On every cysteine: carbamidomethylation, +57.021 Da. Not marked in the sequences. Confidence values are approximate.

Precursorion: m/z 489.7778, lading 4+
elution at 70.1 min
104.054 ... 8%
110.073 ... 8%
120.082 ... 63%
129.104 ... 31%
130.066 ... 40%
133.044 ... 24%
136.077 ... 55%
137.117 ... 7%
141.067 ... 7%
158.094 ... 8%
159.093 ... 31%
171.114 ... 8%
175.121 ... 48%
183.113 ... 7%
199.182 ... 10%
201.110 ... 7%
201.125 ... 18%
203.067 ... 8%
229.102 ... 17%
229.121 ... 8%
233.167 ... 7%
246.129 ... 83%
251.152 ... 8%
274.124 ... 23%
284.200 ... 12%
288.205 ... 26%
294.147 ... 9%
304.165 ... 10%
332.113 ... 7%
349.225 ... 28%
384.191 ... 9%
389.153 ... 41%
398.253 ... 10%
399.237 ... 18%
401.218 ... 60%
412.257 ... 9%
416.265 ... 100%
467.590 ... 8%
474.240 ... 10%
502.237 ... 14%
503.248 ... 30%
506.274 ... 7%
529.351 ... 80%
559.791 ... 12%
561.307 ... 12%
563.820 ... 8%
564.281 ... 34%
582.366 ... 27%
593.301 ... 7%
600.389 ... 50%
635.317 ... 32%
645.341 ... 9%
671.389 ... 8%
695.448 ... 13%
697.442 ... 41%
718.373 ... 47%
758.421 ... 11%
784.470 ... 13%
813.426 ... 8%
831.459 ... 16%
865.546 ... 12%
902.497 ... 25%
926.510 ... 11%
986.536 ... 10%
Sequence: CLDILKDKWSPALQIR
Certainty: almost certain
Mods: only the fixed ones | Elemental formula: C88H146N24O24S | Mass error: +8.1 ppm | Share of listed intensity explained: 48% | Bonds covered: 12 of 15 | Measured neutral mass: 1955.082 Da
Peak identities: {"y3": 416.27, "a2": 246.13, "y4": 529.35, "y5": 600.39, "y1": 175.12, "b3": 389.15, "y6": 697.44, "Imm-W": 159.09, "y6++": 349.23, "y2": 288.21, "a1": 133.04, "b2": 274.12, "internal LD-CO": 201.13, "y3-NH3": 399.24, "b4": 502.24, "y7": 784.47, "a4": 474.24, "b8": 986.54, "y3-H2O": 398.25, "y1-NH3": 158.09, "internal LD": 229.12, "y11++": 671.39}

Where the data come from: organism=Homo sapiens. Recorded for this sample: extract: whole proteome; method: triplex SILAC (light/medium/heavy), basic reversed-phase fractionation, Q Exactive; silac mix: light lenalidomide 1 uM, medium lenalidomide 10 uM, heavy DMSO; fraction: 01. MS/MS fragmentation: HCD.